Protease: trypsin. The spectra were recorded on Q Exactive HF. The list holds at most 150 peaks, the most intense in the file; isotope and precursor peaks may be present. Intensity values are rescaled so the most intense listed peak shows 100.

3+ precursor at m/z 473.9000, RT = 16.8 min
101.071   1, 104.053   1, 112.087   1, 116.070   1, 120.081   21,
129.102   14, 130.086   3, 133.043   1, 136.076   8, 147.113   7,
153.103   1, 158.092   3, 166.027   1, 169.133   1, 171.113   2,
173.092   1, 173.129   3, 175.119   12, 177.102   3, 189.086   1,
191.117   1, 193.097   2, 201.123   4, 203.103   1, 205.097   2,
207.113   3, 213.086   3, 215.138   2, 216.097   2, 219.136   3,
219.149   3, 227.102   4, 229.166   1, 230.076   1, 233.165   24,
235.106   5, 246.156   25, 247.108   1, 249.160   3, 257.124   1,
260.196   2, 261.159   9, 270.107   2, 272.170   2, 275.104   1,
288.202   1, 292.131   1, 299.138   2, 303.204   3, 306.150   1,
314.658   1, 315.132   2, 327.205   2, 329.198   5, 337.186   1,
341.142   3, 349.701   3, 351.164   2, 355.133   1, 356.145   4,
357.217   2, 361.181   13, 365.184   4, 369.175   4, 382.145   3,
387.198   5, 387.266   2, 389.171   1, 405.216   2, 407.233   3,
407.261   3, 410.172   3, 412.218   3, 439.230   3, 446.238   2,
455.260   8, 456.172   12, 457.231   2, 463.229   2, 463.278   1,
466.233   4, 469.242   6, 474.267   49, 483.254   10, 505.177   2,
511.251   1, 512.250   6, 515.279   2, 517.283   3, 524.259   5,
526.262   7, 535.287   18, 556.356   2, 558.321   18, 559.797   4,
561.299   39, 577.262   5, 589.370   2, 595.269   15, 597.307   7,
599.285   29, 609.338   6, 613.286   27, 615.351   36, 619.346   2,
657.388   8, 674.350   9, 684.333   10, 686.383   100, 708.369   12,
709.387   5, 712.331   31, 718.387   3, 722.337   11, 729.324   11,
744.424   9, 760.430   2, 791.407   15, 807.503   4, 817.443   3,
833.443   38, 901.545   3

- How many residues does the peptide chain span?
  Residues: 14.

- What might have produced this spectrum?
  AGKPDGADFSLDAR
Match confidence: confident, 99%

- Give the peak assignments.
  561.299 → y5
712.331 → b8
246.156 → y2
120.081 → b3-18(2+)
361.181 → y3
175.119 → y1
456.172 → PDGAD internal
708.369 → y6
684.333 → a8
526.262 → b6
469.242 → b5
158.092 → y1-17
270.107 → PDG internal
337.186 → b4-17
101.071 → a2
229.166 → a3
112.087 → Imm-R-17